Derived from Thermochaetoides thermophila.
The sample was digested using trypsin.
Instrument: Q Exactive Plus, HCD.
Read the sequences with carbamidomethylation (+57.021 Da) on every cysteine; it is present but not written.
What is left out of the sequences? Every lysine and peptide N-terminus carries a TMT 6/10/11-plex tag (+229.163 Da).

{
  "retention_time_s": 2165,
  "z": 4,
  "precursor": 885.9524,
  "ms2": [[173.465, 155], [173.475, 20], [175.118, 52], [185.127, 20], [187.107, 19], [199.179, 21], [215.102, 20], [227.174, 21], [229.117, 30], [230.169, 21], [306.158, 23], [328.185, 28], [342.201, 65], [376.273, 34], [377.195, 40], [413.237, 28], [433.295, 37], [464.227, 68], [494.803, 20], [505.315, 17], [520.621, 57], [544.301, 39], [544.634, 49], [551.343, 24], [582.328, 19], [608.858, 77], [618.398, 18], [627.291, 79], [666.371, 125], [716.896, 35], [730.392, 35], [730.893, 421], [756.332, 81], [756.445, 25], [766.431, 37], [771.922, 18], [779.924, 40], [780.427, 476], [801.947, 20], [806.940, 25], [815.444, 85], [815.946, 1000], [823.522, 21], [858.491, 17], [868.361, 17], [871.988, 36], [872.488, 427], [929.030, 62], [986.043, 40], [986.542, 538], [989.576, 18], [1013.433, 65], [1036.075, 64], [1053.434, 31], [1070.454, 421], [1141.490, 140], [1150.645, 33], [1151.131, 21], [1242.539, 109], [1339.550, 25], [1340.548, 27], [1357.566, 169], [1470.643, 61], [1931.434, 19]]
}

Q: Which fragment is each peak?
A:
- y1 +R, 175.118
- y2 +M, 306.158
- y3 +A, 377.195
- y4 +S, 464.227
- y5 +Y, 627.291
- y6 +E, 756.332
- y8 +QE, 1013.433
- y9 +G, 1070.454
- y10 +A, 1141.490
- y11 +T, 1242.539
- y12 +D, 1357.566
- y13 +L, 1470.643
- b4²⁺, 494.803
- b5²⁺ +I, 551.343
- b6²⁺ +D, 608.858
- b7²⁺ +D, 666.371
- b8²⁺ +E, 730.893
- b9²⁺ +V, 780.427
- b10²⁺ +A, 815.946
- b11²⁺ +L, 872.488
- b12²⁺ +L, 929.030
- b13²⁺ +D, 986.542
- b14²⁺ +V, 1036.075
- y9-NH3, 1053.434
- y12-H2O, 1339.550
- y12-NH3, 1340.548
- b3-NH3, 858.491
- b10-H2O²⁺, 806.940
- internal AL, 185.127
- internal DV-CO, 187.107
- internal II-CO, 199.179
- internal DV, 215.102
- internal II, 227.174
- internal ID, 229.117
- internal LDV, 328.185
- internal IID, 342.201
- internal EVAL, 413.237
- intact tag, 230.169

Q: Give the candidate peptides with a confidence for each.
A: KQCIIDDEVALLDVLDTAGQEEYSAMR
Reliability: 0.99
Other possibilities: none close

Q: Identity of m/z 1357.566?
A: The ion y12 accounts for m/z 1357.566: the last 12 residues (DTAGQEEYSAMR), charge 1+.

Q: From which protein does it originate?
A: Ras-like protein (CTHT_0039070, G0S3W0, Chaetomium thermophilum), residues 47 to 73.